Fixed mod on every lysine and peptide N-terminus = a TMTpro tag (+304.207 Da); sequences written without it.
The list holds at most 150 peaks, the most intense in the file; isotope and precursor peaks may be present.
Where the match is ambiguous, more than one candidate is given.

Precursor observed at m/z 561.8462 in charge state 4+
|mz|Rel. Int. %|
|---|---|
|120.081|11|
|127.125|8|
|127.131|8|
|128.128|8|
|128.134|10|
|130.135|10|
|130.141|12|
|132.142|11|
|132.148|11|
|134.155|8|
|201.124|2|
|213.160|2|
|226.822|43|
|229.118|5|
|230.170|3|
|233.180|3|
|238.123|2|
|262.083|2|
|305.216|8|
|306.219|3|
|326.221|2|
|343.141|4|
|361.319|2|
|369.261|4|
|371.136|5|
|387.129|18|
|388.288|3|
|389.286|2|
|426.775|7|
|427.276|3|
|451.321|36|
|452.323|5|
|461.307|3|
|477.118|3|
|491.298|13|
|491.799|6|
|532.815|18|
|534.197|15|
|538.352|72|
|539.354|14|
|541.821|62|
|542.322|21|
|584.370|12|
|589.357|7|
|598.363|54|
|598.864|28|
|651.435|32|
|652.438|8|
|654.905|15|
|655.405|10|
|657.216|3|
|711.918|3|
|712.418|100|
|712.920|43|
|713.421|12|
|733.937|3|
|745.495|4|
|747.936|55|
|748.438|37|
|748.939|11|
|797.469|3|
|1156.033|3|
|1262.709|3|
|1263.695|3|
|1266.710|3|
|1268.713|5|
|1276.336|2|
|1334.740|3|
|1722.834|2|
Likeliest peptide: KDETILDAVLSK
Est. probability: 99%
PTMs: only the fixed ones; Formula: C82[13C]21H177N17[15N]6O30; Monoisotopic mass: 2243.3558 Da; Explained intensity: 82%; Bond coverage: 11 of 11; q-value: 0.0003; Protein: ABC transporter ATP-binding protein (Bd0995, Q6MP69); Residues: 79-90; Organism: Bdellovibrio bacteriovorus; Observed mass: 2243.356 Da; Order not shown by the fragments: none
Annotation:
451.321 y1
538.352 y2
651.435 y3
326.221 y3++
369.261 b1++
426.775 b2++
491.298 b3++
541.821 b4++
598.363 b5++
654.905 b6++
712.418 b7++
747.936 b8++
797.469 b9++
532.815 b4-H2O++
589.357 b5-H2O++
201.124 int. LS
213.160 int. VL
229.118 int. LD
305.216 cleaved tag
127.125 reporter ion
127.131 reporter ion
128.128 reporter ion
128.134 reporter ion
130.135 reporter ion
130.141 reporter ion
132.142 reporter ion
132.148 reporter ion
134.155 reporter ion
306.219 cleaved tag isotope
427.276 b2++ isotope
452.323 y1 isotope
491.799 b3++ isotope
539.354 y2 isotope
542.322 b4++ isotope
598.864 b5++ isotope
652.438 y3 isotope
655.405 b6++ isotope
712.920 b7++ isotope
713.421 b7++ 2nd isotope
748.438 b8++ isotope
748.939 b8++ 2nd isotope

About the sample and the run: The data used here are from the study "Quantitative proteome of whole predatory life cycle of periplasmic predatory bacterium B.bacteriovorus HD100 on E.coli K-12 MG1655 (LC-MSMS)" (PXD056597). Source organism: Bdellovibrio bacteriovorus HD100. Experimental condition: strain: HD100 and K-12 MG1655; material: cell pellet; genotype: wild type; medium: Ca/HEPES buffer. Digestion enzyme: trypsin. Recorded on Orbitrap Fusion Lumos.